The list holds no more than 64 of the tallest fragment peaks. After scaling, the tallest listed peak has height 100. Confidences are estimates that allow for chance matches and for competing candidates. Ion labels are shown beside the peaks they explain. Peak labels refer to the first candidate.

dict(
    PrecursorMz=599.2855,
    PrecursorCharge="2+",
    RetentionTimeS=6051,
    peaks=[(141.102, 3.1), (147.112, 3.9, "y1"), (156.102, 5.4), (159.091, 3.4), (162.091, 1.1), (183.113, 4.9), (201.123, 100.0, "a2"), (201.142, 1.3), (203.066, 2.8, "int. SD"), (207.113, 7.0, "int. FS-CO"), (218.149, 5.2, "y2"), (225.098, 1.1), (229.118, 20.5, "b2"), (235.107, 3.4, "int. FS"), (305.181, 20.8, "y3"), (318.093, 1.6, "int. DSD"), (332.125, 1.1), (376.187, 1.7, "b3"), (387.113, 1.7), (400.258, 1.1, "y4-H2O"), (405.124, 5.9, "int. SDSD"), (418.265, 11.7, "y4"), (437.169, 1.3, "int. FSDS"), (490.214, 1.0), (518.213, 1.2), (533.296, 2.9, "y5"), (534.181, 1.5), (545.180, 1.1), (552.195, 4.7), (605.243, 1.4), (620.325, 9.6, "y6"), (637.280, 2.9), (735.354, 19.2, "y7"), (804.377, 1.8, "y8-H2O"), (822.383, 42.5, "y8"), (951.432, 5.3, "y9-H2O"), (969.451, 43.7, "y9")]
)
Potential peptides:
1. DIFSDSDISAK, confident, 99%
Mods: none; Molecular formula: C51H80N12O21; Mass error: +0.3 ppm; Explained intensity: 89%; Bonds covered: 9 of 10; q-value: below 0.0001; Species: Bdellovibrio bacteriovorus; Neutral mass: 1196.556 Da; Residues the ladder does not order: D1-I2

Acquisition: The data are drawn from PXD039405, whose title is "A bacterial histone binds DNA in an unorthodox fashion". Experimental condition: organism: Bdellovibrio bacteriovorus; material: cells; extract: whole cell extract; method: Q Exactive, HCD, 120 min gradient. Peptides were produced with trypsin as the protease. Ion dissociation was performed by HCD.